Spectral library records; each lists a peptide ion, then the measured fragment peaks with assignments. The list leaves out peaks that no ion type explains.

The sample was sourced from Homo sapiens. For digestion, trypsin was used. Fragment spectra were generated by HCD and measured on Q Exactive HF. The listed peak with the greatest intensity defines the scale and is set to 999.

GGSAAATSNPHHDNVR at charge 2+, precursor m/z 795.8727
175.1195	183	y1
184.0719	70	b3-H2O
202.0827	101	b3
255.1094	173	b4-H2O
273.1204	110	b4
281.1236	65	SNP-H2O internal
299.1343	116	SNP internal
316.1635	83	a5
326.1465	152	b5-H2O
344.1575	175	b5
388.2312	314	y3
397.1844	120	b6-H2O
415.1932	90	b6
498.2317	108	b7-H2O
503.2584	241	y4
516.2432	67	b7
588.7812	146	y10^2+
624.2996	144	y11^2+
640.3177	439	y5
659.8203	141	y12^2+
695.3365	78	y13^2+
777.3810	206	y6
786.8691	242	precursor-H2O^2+
787.3655	320	precursor-NH3^2+
874.4294	999	y7
951.4288	90	b11
988.4722	250	y8
1075.5065	427	y9
1176.5532	472	y10
1203.5127	98	b13
1247.5912	379	y11
1318.6185	173	y12
Certainty: 0.99

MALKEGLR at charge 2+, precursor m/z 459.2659
84.0453	192	imm. E-H2O
84.0816	577	imm. K-NH3
86.0973	793	imm. L/I
102.0560	183	imm. E
104.0536	436	imm. M
112.0878	140	imm. R-NH3
157.1344	232	AL-CO internal
175.0912	521	a2
175.1193	999	y1
185.1292	150	AL internal
203.0855	435	b2
301.6862	176	y5^2+
358.2269	409	y6^2+
393.7460	389	y7^2+
474.2679	449	y4
602.3621	579	y5
715.4492	403	y6
786.4835	225	y7
Certainty: 0.99

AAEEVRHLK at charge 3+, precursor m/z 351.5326
84.0452	152	imm. E-H2O
84.0815	802	imm. K-NH3
86.0972	887	imm. L/I
102.0556	210	imm. E
115.0870	999	a2
129.1026	795	y1-H2O
130.0866	388	y1-NH3
143.0818	354	b2
147.1130	625	y1
173.0922	212	AE-CO internal
201.0876	193	AE internal
260.1974	152	y2
326.7162	163	y5^2+
446.7541	373	y7-H2O^2+
455.7587	497	y7^2+
491.2778	731	y8^2+
652.4296	113	y5
781.4670	204	y6
Certainty: 0.99

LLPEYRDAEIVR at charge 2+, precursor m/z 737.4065
175.1196	999	y1
199.1812	536	a2
227.1037	142	PE internal
227.1761	155	b2
257.1614	111	y2-NH3
387.2723	316	y3
511.2760	716	y8^2+
587.3532	583	y5
615.8107	849	y10-NH3^2+
624.3238	767	y10^2+
680.8672	109	y11^2+
702.3808	158	y6
728.4056	154	precursor-H2O^2+
887.4652	408	b7
1004.5184	162	y8-NH3
1087.5435	291	b9
1133.5537	104	y9-NH3
1200.6202	111	b10
1230.6178	475	y10-NH3
1271.6954	180	a11
1299.6980	303	b11
Certainty: 0.99